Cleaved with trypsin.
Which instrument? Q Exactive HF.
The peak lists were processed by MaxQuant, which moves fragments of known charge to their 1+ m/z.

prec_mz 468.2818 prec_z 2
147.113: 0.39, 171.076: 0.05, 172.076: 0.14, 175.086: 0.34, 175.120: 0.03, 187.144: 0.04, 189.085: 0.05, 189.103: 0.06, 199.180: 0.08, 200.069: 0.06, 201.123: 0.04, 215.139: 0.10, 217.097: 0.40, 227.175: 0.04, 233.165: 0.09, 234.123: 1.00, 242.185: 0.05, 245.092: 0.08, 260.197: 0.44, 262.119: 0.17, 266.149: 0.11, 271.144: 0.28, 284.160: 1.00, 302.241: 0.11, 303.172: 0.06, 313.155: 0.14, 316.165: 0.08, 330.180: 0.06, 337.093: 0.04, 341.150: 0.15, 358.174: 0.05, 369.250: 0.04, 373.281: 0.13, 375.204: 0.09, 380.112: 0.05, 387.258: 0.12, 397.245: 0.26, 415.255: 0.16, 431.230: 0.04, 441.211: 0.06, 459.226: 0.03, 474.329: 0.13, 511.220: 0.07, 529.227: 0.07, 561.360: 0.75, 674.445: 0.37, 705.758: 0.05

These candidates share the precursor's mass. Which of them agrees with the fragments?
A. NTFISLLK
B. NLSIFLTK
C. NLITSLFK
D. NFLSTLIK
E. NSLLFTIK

D fits best. Matching b and y ions: 3 for A, 1 for B, 1 for C, 8 for D and 2 for E.

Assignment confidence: 99%
Assignments:
  147.11 y1
  260.20 y2
  373.28 y3
  474.33 y4
  561.36 y5
  674.45 y6
  262.12 b2
  375.20 b3
  242.19 y2-H2O
  245.09 b2-NH3
  358.17 b3-NH3
  234.12 a2
  171.08 int(ST-H2O)
  187.14 int(TL-CO)
  189.09 int(ST)
  199.18 int(LI-CO)
  201.12 int(LS)
  215.14 int(TL)
  227.18 int(LI)
  415.26 int(LSTL)